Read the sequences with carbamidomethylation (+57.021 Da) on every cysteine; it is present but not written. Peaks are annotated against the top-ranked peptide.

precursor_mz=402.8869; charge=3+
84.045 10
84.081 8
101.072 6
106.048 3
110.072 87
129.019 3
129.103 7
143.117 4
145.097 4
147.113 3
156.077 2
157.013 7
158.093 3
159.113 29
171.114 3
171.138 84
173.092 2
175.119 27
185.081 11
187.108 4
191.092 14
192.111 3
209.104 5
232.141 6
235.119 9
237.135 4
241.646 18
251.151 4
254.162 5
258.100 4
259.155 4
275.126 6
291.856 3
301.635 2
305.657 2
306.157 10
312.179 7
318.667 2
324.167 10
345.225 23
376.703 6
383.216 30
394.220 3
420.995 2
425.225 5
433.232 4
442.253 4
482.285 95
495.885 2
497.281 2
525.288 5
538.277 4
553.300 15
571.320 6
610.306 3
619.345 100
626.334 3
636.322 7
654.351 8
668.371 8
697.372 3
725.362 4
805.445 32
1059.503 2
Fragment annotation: 84.045 is imm Q-NH3, 101.072 is imm Q, 110.072 is imm H, 158.093 is y1-NH3, 175.119 is y1, 192.111 is y3²⁺, 237.135 is b2-NH3, 241.646 is y4²⁺, 254.162 is b2, 312.179 is y2, 318.667 is b6-H2O²⁺, 383.216 is y3, 425.225 is b4, 482.285 is y4, 636.322 is b6-H2O
Sequence: RPNGQTAVAHR (confident)
Mods: none
Formula: C49H83N21O15
Mass error: +0.9 ppm
Explained intensity: 38%
Bond coverage: 6 of 10
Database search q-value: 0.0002
From protein: Mycothiol-dependent maleylpyruvate isomerase metal-binding domain-containing protein (SRIMR7_30865, A0ABY3Z9X1)
Position in protein: 154-164
Taxon: Streptomyces rimosus
Measured neutral mass: 1205.639 Da

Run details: Derived from Streptomyces rimosus subsp. rimosus. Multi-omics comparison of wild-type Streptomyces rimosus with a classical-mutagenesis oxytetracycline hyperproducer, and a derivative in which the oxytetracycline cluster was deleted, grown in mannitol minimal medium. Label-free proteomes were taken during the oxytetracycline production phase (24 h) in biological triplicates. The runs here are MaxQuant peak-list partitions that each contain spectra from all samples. The sample: material: cells. Proteins were digested with trypsin. Data acquired on Q Exactive HF. The peak lists were processed by MaxQuant, which moves fragments of known charge to their 1+ m/z.